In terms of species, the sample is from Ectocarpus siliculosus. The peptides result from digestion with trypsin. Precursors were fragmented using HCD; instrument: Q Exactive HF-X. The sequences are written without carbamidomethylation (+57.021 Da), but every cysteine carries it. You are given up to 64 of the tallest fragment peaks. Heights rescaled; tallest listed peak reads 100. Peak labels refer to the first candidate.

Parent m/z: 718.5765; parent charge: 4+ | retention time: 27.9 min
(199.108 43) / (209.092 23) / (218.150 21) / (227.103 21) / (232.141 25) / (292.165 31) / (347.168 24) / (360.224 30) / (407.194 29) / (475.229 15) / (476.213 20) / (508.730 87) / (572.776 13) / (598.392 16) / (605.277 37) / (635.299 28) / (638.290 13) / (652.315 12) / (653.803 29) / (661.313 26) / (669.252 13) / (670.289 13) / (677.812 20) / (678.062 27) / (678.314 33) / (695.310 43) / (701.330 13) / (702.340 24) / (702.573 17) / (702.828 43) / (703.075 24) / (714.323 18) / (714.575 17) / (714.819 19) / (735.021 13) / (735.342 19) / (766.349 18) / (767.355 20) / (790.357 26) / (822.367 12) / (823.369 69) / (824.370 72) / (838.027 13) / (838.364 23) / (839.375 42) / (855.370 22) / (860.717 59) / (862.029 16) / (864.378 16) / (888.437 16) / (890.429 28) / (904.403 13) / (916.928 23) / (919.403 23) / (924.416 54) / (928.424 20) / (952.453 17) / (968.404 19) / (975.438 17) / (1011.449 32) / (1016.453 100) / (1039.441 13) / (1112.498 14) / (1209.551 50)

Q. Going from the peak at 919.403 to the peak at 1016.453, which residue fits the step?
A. The residue mass of proline (P) is 97.053, which matches the gap of 97.050.

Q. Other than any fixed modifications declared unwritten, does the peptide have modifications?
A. Yes. To be listed: oxidation on M4.

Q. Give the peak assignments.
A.
218.150 → y2 +AK
360.224 → y4 +AA
661.313 → y7 +GED
790.357 → y8 +E
919.403 → y9 +E
1016.453 → y10 +P
508.730 → y10²⁺
572.776 → y11²⁺ +K
702.340 → y14²⁺ +TGT
824.370 → y16²⁺ +DE
916.928 → y18²⁺ +GK
952.453 → y19²⁺ +A
635.299 → y19³⁺
678.314 → y20³⁺ +E
735.021 → y22³⁺ +GL
822.367 → y24³⁺ +M(ox)D
860.717 → y25³⁺ +D
677.812 → y26⁴⁺ +K
292.165 → b2 +YK
407.194 → b3 +D
669.252 → b5 +M(ox)D
968.404 → b8 +GLE
1039.441 → b9 +A
670.289 → b12²⁺ +GKD
864.378 → b16²⁺
928.424 → b17²⁺ +K
838.027 → b23³⁺
904.403 → b8-CH4SO
975.438 → b9-CH4SO
855.370 → b16-H2O²⁺
1011.449 → a9
702.573 → prec-CH4SO⁴⁺
714.323 → prec-NH3⁴⁺
199.108 → internal PE-CO
209.092 → internal PE-H2O
227.103 → internal PE
678.062 → y26⁴⁺ 13C
702.828 → prec-CH4SO⁴⁺ 13C
703.075 → prec-CH4SO⁴⁺ 13C2
714.575 → prec-NH3⁴⁺ 13C
838.364 → b23³⁺ 13C

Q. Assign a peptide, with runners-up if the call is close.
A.
  YKDM(ox)DGLEAGKDETGTKPEEGEDAAAK (prob. 0.99)